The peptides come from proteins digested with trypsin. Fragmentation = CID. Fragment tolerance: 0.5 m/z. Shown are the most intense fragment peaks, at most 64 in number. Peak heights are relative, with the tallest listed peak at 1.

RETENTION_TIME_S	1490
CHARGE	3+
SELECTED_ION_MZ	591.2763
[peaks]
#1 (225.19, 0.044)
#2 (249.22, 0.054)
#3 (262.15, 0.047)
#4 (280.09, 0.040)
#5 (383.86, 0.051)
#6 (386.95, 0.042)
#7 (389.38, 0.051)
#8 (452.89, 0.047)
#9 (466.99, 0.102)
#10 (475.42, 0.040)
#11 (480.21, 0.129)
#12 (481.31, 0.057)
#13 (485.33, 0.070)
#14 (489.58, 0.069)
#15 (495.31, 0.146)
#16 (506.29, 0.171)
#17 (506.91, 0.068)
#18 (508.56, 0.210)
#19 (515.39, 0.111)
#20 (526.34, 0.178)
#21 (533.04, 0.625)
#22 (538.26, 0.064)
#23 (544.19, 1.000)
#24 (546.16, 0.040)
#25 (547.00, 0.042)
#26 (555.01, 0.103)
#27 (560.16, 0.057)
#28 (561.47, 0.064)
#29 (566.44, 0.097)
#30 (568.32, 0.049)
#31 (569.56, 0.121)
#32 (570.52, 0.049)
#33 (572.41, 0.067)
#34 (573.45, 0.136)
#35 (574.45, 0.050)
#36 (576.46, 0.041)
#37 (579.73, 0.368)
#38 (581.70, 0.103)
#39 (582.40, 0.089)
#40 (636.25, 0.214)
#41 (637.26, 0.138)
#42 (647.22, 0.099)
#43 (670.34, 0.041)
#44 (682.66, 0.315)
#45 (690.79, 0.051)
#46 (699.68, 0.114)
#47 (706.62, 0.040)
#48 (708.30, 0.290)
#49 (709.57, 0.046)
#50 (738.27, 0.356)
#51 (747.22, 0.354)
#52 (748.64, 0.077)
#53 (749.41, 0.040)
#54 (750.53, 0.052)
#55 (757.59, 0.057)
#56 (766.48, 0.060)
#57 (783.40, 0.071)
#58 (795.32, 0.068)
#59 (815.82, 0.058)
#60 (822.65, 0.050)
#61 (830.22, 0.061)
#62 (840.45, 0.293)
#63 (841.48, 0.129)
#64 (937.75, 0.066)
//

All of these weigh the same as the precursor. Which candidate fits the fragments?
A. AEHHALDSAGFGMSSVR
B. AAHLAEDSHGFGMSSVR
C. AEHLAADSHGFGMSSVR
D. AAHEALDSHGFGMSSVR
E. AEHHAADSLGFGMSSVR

D.

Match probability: 0.99
Peak identities:
| m/z | ion |
|---|---|
| 544.19 | y15+++ |
| 533.04 | y10++ |
| 747.22 | y14++ |
| 682.66 | y13++ |
| 840.45 | y8+ |
| 708.30 | b7+ |
| 636.25 | y6+ |
| 495.31 | b10++ |
| 480.21 | b5+ |
| 841.48 | y8+ 13C |
| 466.99 | b9++ |
| 647.22 | y12++ |
| 783.40 | y7+ |
| 795.32 | b8+ |
| 481.31 | b5+ 13C |
| 262.15 | b3-H2O+ |
| 280.09 | b3+ |